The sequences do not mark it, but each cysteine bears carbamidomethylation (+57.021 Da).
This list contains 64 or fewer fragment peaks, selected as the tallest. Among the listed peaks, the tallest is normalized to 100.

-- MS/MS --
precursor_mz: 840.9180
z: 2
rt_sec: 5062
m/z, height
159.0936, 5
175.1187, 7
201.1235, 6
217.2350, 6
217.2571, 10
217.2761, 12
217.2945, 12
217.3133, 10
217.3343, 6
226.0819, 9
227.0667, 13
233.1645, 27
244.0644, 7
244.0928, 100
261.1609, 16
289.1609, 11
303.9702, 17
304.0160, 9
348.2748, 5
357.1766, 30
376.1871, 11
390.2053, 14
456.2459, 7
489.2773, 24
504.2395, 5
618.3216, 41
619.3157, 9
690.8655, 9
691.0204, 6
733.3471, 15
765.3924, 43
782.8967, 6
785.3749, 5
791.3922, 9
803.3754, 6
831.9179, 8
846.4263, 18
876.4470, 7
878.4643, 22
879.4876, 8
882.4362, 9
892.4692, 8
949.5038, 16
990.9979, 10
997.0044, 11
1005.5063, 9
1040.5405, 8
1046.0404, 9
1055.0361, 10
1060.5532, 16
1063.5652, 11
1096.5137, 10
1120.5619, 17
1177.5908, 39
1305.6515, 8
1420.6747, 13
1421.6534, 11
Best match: LFDQGGNALFESINR [confident]
Modified residues: none
Elemental formula: C74H113N21O24
Theoretical neutral mass: 1679.8267 Da
Precursor error: -3.1 ppm
Backbone bonds with an ion: 12 of 14
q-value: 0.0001
Source protein: Complex III subunit 9 (uqcr10, A0A0G2L2Q2)
Taxon: Danio rerio
Peak labels:
175.12,y_1
201.12,internal SI
233.16,a_2
244.09,internal DQ
261.16,b_2
289.16,y_2
376.19,b_3
489.28,y_4
504.24,b_4
618.32,y_5
765.39,y_6
803.38,b_8
831.92,precursor-H2O^2
878.46,y_7
949.50,y_8
1063.57,y_9
1120.56,y_10
1177.59,y_11
1305.65,y_12
1420.67,y_13

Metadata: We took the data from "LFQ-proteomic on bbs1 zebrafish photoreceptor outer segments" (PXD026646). Sample from Danio rerio. Sample details: material: photoreceptor outer segments (retina); genotype: bbs1 knockout; time: adult, 5 months; extract: sucrose gradient enriched outer segments. The peptides result from digestion with trypsin. MS2 spectra: HCD, acquired on Q Exactive HF.